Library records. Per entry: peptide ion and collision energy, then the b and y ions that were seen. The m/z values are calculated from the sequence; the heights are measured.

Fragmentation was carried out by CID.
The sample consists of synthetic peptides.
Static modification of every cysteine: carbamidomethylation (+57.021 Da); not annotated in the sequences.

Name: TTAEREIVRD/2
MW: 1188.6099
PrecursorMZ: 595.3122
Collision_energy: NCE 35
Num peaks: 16
203.103 2 b2
290.146 6 y2
389.214 5 y3
394.225 24 y6^2
403.182 1 b4
458.746 4 y7^2
494.265 6 y8^2
502.298 9 y4
528.793 100 b9^2
544.788 5 y9^2
559.283 7 b5
631.341 8 y5
688.326 7 b6
801.410 10 b7
900.479 20 b8
1056.580 2 b9

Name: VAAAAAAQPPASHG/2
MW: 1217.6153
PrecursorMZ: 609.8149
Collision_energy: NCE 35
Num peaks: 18
242.150 1 b3
313.187 2 b4
384.224 5 b5
455.261 12 b6
468.220 2 y5
489.244 1 y11^2
524.762 4 y12^2
526.298 16 b7
560.281 1 y13^2
565.273 100 y6
572.299 2 b13^2
654.357 52 b8
693.331 11 y7
751.410 1 b9
764.369 15 y8
835.406 12 y9
906.443 6 y10
977.480 1 y11

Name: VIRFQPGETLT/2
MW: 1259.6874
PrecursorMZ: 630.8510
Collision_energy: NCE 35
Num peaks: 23
213.160 1 b2
233.150 3 y2
334.197 5 y3
369.261 10 b3
371.224 2 b6^2
463.240 2 y4
464.256 3 b8^2
514.780 54 b9^2
516.329 7 b4
520.261 2 y5
524.775 3 y9^2
571.322 100 b10^2
581.317 4 y10^2
617.314 88 y6
644.388 95 b5
741.441 2 b6
745.373 4 y7
798.462 3 b7
892.441 7 y8
927.505 28 b8
1028.552 18 b9
1048.542 5 y9
1141.636 2 b10

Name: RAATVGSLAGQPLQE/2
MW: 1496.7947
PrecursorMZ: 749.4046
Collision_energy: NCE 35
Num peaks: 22
276.119 5 y2
400.230 2 b4
486.256 66 y4
499.299 7 b5
555.307 2 b12^2
556.320 2 b6
611.849 5 b13^2
614.314 3 y5
643.352 6 b7
671.336 8 y6
675.878 30 b14^2
742.373 1 y7
756.436 7 b8
827.473 20 b9
855.457 3 y8
884.495 4 b10
942.489 2 y9
999.511 5 y10
1012.553 100 b11
1098.579 2 y11
1199.627 2 y12
1222.690 17 b13